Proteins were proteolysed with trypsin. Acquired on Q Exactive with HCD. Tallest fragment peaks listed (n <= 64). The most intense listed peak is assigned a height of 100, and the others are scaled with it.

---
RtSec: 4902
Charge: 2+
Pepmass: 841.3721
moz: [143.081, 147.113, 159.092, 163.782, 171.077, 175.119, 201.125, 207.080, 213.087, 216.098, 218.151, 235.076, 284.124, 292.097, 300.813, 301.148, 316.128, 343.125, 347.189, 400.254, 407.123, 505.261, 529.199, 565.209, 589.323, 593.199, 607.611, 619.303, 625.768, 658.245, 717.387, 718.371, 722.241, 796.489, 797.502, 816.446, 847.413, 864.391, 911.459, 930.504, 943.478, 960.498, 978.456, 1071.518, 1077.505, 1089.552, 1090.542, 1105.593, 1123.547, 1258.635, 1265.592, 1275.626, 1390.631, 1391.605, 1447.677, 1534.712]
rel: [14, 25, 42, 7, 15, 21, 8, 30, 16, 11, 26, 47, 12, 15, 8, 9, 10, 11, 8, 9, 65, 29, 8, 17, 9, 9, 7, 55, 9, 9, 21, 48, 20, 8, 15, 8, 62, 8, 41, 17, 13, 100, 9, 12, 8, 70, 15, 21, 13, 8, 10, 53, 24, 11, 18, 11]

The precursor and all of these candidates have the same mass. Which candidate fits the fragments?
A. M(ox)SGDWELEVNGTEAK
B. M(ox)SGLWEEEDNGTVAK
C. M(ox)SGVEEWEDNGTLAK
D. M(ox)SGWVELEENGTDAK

A fits best.

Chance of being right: 0.99
Marked peaks:
147.113 y1
159.092 Imm-W
171.077 b2-CH4SO
201.125 y2-NH3
207.080 a2
218.151 y2
235.076 b2
292.097 b3
316.128 int. WE
343.125 b4-CH4SO
347.189 y3
407.123 b4
505.261 y5
529.199 b5-CH4SO
565.209 a5
593.199 b5
619.303 y6
658.245 b6-CH4SO
718.371 y7
722.241 b6
847.413 y8
943.478 y9-NH3
960.498 y9
1071.518 y10-H2O
1089.552 y10
1275.626 y11
1390.631 y12
1447.677 y13
1534.712 y14